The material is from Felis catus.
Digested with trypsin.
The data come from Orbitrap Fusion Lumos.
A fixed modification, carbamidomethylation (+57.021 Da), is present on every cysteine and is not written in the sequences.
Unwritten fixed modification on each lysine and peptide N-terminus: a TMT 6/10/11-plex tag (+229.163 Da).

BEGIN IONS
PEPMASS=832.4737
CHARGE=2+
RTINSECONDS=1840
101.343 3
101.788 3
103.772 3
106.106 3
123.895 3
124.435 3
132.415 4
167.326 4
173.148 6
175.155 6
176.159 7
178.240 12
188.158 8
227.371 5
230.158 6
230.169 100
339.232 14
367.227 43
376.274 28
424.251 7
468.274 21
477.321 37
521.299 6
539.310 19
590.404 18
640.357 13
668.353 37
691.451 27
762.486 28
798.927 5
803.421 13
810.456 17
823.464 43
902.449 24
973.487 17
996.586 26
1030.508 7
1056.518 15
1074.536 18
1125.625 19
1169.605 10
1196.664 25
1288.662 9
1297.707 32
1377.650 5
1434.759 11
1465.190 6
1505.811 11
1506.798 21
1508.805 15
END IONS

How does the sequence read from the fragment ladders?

The precursor, m/z 832.4737 with charge state 2+, has neutral mass 1662.933 Da.

y series | from C-terminus | start H2O + H+ (19.018):
y1 376.274: +357.256 = K(+229.16)
y2 477.321: +101.047 = T
y3 590.404: +113.083 = L/I
y4 691.451: +101.047 = T
y5 762.486: +71.035 = A
y7 996.586: +234.100 = possibly A + Y, or F + S, or H + P
y8 1125.625: +129.039 = E
y9 1196.664: +71.039 = A
y10 1297.707: +101.043 = T
What remains between the final y ion and the whole peptide (MH+)? 366.23 = H with the terminal +229.16

The b series is read from the N-terminus and starts from a proton (1.007):
b1 367.227: +366.220 = H with the terminal +229.16
b2 468.274: +101.047 = T
b3 539.310: +71.036 = A
b4 668.353: +129.043 = E
b6 902.449: +234.096 = possibly A + Y, or F + S, or H + P
b7 973.487: +71.038 = A
b8 1074.536: +101.049 = T
b10 1288.662: +214.126 = possibly L/I + T
Last b ion to MH+ minus water: 357.27 = K(+229.16)

From these steps alone: HTAE<234.096>ATLTK. I and L are not distinguished.

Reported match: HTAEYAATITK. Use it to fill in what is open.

Gap 234.096 -> YA (234.100)
The peptide's calculated mass is 1662.935 Da.

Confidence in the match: 99%
Explained peaks: [(376.274, "y_1"), (477.321, "y_2"), (590.404, "y_3"), (691.451, "y_4"), (762.486, "y_5"), (996.586, "y_7"), (1125.625, "y_8"), (1196.664, "y_9"), (1297.707, "y_10"), (367.227, "b_1"), (468.274, "b_2"), (539.310, "b_3"), (668.353, "b_4"), (902.449, "b_6"), (973.487, "b_7"), (1074.536, "b_8"), (1288.662, "b_10"), (640.357, "y_10-H2O^2+"), (521.299, "b_3-H2O"), (1056.518, "b_8-H2O"), (1169.605, "b_9-H2O"), (339.232, "a_1"), (823.464, "parent-H2O^2+"), (230.169, "cleaved tag")]